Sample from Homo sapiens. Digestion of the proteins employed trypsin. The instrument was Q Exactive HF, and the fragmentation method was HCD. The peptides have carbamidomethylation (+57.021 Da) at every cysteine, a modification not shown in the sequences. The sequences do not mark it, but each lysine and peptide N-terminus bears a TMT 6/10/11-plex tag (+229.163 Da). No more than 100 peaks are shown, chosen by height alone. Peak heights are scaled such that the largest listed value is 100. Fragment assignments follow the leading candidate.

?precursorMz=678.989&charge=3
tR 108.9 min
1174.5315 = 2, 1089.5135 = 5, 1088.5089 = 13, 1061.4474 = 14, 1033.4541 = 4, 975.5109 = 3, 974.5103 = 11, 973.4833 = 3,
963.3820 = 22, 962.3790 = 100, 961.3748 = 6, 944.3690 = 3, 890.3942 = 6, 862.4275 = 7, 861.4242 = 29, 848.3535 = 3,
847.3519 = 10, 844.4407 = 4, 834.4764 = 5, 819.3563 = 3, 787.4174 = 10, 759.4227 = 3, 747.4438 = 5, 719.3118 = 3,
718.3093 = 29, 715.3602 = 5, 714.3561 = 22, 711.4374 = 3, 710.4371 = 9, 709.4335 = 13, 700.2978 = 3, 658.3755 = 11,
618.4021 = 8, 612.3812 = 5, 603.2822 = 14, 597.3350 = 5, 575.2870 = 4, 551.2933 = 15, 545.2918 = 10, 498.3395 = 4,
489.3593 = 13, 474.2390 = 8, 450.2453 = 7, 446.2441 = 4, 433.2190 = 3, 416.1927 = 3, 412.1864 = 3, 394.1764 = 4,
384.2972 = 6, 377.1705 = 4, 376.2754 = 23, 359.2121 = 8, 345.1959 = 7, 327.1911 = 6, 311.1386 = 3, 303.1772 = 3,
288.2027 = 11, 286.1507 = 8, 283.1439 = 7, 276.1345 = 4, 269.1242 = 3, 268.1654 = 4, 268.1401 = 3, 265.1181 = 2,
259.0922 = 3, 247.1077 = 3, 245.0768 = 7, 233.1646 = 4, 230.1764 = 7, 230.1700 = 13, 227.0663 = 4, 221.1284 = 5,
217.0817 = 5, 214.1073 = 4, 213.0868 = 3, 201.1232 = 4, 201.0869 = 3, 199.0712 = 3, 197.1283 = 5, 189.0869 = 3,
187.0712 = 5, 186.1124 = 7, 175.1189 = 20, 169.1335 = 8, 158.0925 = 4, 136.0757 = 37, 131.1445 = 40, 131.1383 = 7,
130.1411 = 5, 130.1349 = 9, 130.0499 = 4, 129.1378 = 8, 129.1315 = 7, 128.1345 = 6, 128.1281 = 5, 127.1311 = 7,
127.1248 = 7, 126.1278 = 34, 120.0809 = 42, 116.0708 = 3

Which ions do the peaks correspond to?
175.1189 (y1 +R), 303.1772 (y2 +Q), 450.2453 (y3 +F), 551.2933 (y4 +T), 714.3561 (y5 +Y), 861.4242 (y6 +F), 974.5103 (y7 +L), 345.1959 (b1 +D), 474.2390 (b2 +E), 603.2822 (b3 +E), 718.3093 (b4 +D), 847.3519 (b5 +E), 962.3790 (b6 +D), 1061.4474 (b7 +V), 1174.5315 (b8 +L), 158.0925 (y1-NH3), 286.1507 (y2-NH3), 433.2190 (y3-NH3), 700.2978 (b4-H2O), 944.3690 (b6-H2O), 446.2441 (a2), 575.2870 (a3), 819.3563 (a5), 1033.4541 (a7), 217.0817 (internal-ED-CO), 227.0663 (internal-ED-H2O), 245.0768 (internal-ED), 247.1077 (internal-YT-H2O), 259.0922 (internal-EE), 265.1181 (internal-YT), 276.1345 (internal-FQ), 283.1439 (internal-FY-CO), 311.1386 (internal-FY), 394.1764 (internal-FYT-H2O), 412.1864 (internal-FYT), 120.0809 (imm F), 136.0757 (imm Y), 230.1700 (whole tag), 126.1278 (reporter), 127.1248 (reporter), 127.1311 (reporter), 128.1281 (reporter), 128.1345 (reporter), 129.1315 (reporter), 129.1378 (reporter), 130.1349 (reporter), 130.1411 (reporter), 131.1383 (reporter), 131.1445 (reporter), 715.3602 (y5 isotope), 719.3118 (b4 isotope), 848.3535 (b5 isotope), 862.4275 (y6 isotope), 963.3820 (b6 isotope), 975.5109 (y7 isotope)

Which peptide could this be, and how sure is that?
{"DEEDEDVLFYTFQR": 0.99}
Apparently also in the isolation window: EWLEGEDLSEELK/3 at m/z 679.03, with 376.2754 (y1), 489.3593 (y2), 545.2918 (b2), 618.4021 (y3), 658.3755 (b3), 747.4438 (y4), 787.4174 (b4), 834.4764 (y5), 844.4407 (b5), 973.4833 (b6), 1088.5089 (b7)